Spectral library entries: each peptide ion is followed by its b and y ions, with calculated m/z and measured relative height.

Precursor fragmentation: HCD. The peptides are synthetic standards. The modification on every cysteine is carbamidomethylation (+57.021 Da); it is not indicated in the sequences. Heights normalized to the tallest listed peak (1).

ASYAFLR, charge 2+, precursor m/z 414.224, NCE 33
'159.076' '0.13' [b2]
'175.119' '0.77' [y1]
'288.203' '0.11' [y2]
'322.140' '0.08' [b3]
'435.271' '0.49' [y3]
'506.309' '1.00' [y4]
'669.372' '0.56' [y5]
'756.404' '0.26' [y6]

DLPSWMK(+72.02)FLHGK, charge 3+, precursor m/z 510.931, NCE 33
'147.113' '0.26' [y1]
'204.134' '0.73' [y2]
'229.118' '0.67' [b2]
'341.193' '1.00' [y3]
'454.277' '0.41' [y4]
'559.794' '0.55' [y8^2]
'601.346' '0.73' [y5]
'603.310' '0.29' [y9^2]
'651.837' '0.70' [y10^2]
'801.462' '0.85' [y6]
'932.502' '0.79' [y7]
'1118.582' '0.40' [y8]
'1205.614' '0.68' [y9]

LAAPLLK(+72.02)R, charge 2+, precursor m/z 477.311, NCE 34
'175.119' '0.16' [y1]
'185.128' '0.69' [b2]
'256.166' '0.07' [b3]
'301.205' '0.01' [y4^2]
'349.732' '0.63' [y5^2]
'353.218' '0.01' [b4]
'375.235' '0.10' [y2]
'385.250' '0.04' [y6^2]
'488.319' '0.36' [y3]
'601.403' '0.43' [y4]
'698.456' '1.00' [y5]
'769.493' '0.36' [y6]
'840.530' '0.22' [y7]

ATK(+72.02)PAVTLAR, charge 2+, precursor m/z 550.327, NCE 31
'173.092' '0.05' [b2]
'175.119' '0.06' [y1]
'246.156' '0.01' [y2]
'359.240' '0.01' [y3]
'364.227' '0.08' [y7^2]
'373.208' '0.04' [b3]
'460.288' '0.07' [y4]
'464.285' '0.12' [y8^2]
'470.261' '0.01' [b4]
'514.809' '0.01' [y9^2]
'559.356' '0.03' [y5]
'630.393' '0.07' [y6]
'727.446' '1.00' [y7]
'927.562' '0.06' [y8]
'1028.610' '0.01' [y9]

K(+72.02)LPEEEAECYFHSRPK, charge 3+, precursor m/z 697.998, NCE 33
'147.113' '0.72' [y1]
'244.166' '0.77' [y2]
'312.682' '0.12' [y5^2]
'314.207' '0.88' [b2]
'400.267' '0.11' [y3]
'487.299' '0.93' [y4]
'624.358' '1.00' [y5]
'771.426' '0.77' [y6]
'934.489' '0.56' [y7]

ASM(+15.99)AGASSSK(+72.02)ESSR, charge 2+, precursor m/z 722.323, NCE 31
'159.076' '0.04' [b2]
'175.119' '0.36' [y1]
'262.151' '0.04' [y2]
'306.112' '0.37' [b3]
'349.183' '0.26' [y3]
'377.149' '0.09' [b4]
'434.170' '0.15' [b5]
'470.223' '0.06' [y8^2]
'478.226' '0.19' [y4]
'505.208' '0.05' [b6]
'592.240' '0.05' [b7]
'643.288' '0.11' [y12^2]
'678.342' '0.14' [y5]
'686.804' '0.02' [y13^2]
'765.374' '0.21' [y6]
'852.406' '0.53' [y7]
'939.438' '0.93' [y8]
'1010.475' '0.38' [y9]
'1067.496' '1.00' [y10]
'1138.533' '0.44' [y11]
'1182.494' '0.02' [b12]
'1285.569' '0.03' [y12]

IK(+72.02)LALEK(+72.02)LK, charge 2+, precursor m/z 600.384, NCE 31
'147.113' '0.14' [y1]
'260.197' '0.08' [y2]
'314.207' '0.80' [b2]
'387.242' '0.01' [y6^2]
'427.292' '0.15' [b3]
'443.784' '0.01' [y7^2]
'460.313' '0.14' [y3]
'470.789' '0.01' [b7^2]
'498.329' '0.07' [b4]
'543.842' '0.12' [y8^2]
'589.356' '0.12' [y4]
'611.413' '0.03' [b5]
'702.440' '0.20' [y5]
'740.455' '0.06' [b6]
'773.477' '0.54' [y6]
'886.561' '1.00' [y7]
'940.571' '0.01' [b7]
'1053.655' '0.01' [b8]
'1086.677' '0.16' [y8]

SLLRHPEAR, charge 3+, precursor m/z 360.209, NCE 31
'175.119' '0.27' [y1]
'201.123' '0.09' [b2]
'235.658' '0.01' [b4^2]
'236.629' '1.00' [y4^2]
'246.156' '0.31' [y2]
'304.187' '0.13' [b5^2]
'305.159' '0.05' [y5^2]
'314.207' '0.01' [b3]
'375.199' '0.30' [y3]
'383.209' '0.08' [y6^2]
'417.235' '0.03' [b7^2]
'439.751' '0.73' [y7^2]
'452.754' '0.01' [b8^2]
'470.309' '0.25' [b4]
'472.251' '0.37' [y4]
'607.367' '0.27' [b5]
'609.310' '0.04' [y5]

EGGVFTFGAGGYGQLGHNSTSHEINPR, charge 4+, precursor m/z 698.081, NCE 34
'175.119' '0.37' [y1]
'187.071' '0.09' [b2]
'244.093' '0.47' [b3]
'272.172' '0.34' [y2]
'343.161' '0.24' [b4]
'383.204' '0.12' [y6^2]
'386.215' '0.26' [y3]
'426.720' '0.10' [y7^2]
'490.230' '0.08' [b5]
'499.299' '0.33' [y4]
'520.760' '0.08' [y9^2]
'549.605' '0.08' [y15^3]
'577.781' '0.14' [y10^2]
'603.959' '0.17' [y16^3]
'622.966' '0.10' [y17^3]
'628.341' '0.37' [y5]
'641.973' '0.32' [y18^3]
'646.311' '0.27' [y11^2]
'665.652' '0.32' [y19^3]
'674.821' '0.65' [y12^2]
'684.660' '0.30' [y20^3]
'731.363' '0.51' [y13^2]
'733.682' '0.14' [y21^3]
'738.346' '0.13' [b7]
'795.367' '0.25' [b8]
'816.388' '0.14' [y23^3]
'823.903' '0.83' [y15^2]
'852.432' '0.21' [y7]
'905.435' '0.48' [y16^2]
'933.946' '0.34' [y17^2]
'953.480' '0.23' [y8]
'962.456' '1.00' [y18^2]
'997.975' '0.24' [y19^2]
'1026.486' '0.94' [y20^2]
'1040.512' '0.36' [y9]
'1100.020' '0.33' [y21^2]
'1154.555' '0.48' [y10]
'1291.614' '0.10' [y11]
'1348.635' '0.28' [y12]
'1461.719' '0.13' [y13]